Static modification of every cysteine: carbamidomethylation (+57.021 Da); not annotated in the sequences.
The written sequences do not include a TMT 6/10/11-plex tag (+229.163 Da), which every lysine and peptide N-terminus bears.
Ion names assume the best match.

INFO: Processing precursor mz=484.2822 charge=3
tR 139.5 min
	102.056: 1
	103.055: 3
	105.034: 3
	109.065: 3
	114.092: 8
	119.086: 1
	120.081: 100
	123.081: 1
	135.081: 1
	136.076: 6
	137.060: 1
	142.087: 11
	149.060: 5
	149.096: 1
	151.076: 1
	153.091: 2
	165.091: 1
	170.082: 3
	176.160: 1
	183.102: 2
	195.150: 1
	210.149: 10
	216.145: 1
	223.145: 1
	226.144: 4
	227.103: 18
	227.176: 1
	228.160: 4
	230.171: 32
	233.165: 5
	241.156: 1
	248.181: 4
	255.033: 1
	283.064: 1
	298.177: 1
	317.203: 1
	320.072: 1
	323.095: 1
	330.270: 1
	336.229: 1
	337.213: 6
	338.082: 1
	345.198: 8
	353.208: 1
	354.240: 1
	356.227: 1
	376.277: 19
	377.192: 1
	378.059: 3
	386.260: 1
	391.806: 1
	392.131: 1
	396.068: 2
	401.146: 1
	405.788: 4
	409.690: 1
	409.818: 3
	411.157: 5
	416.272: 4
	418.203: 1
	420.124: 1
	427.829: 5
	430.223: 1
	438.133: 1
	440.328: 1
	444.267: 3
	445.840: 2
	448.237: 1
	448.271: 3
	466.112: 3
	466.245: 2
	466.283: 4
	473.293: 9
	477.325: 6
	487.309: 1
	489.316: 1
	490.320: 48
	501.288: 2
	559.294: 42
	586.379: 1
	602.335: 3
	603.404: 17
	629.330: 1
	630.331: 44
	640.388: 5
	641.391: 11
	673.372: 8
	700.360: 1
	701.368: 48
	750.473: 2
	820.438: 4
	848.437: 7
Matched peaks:
* 120.081 = imm F
* 490.320 = y2
* 701.368 = b5
* 630.331 = b4
* 559.294 = b3
* 230.171 = whole tag
* 376.277 = y1
* 603.404 = y3
* 473.293 = y2-NH3
* 673.372 = a5
* 345.198 = b1
* 848.437 = b6
* 820.438 = a6
* 416.272 = a2
* 444.267 = b2
* 602.335 = a4
* 750.473 = y4
* 317.203 = a1
* 586.379 = y3-NH3
Candidates:
1. DVDAAFLNK (confident, 99%)
PTMs: only the fixed ones
Elemental formula: C60[13C]8H109N13[15N]2O19
Backbone bonds with an ion: 8 of 8
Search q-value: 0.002
From protein: Keratin, type II cuticular Hb4 (Krt84, Q99M73)
Residues: 281-289
Taxon: Mus musculus
Observed mass: 1449.825 Da
Order taken from the database: none

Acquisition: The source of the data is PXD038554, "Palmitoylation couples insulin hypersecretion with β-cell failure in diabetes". Biological source: Mus musculus. Experimental condition: material: pancreatic islets; extract: acyl-RAC palmitoylated protein enrichment. The peptides come from proteins digested with trypsin. Note that the instrument was Q Exactive HF.